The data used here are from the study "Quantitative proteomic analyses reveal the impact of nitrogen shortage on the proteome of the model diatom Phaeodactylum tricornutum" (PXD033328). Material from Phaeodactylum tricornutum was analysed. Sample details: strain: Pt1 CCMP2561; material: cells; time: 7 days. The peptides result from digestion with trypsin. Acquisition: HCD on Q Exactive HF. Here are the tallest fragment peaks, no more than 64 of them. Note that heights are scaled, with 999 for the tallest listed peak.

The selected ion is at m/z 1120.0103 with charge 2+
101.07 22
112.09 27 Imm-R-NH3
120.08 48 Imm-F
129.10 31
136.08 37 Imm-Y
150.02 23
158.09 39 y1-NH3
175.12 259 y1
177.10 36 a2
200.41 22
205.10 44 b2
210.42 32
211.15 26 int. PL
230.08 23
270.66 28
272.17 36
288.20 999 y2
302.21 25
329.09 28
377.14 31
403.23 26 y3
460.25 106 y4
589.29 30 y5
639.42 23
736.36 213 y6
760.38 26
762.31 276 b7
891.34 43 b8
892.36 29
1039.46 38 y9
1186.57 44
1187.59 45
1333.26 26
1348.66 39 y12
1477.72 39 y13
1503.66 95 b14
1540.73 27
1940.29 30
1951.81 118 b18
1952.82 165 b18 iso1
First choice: GFLGYSDEPLVSTDFEGDLR and a sodium ion in place of a proton (+21.982 Da), position not fixed by the fragments - 90%
From protein: Glyceraldehyde-3-phosphate dehydrogenase (GapC1, Q9M7R4)
Species: Phaeodactylum tricornutum
Observed mass: 2238.006 Da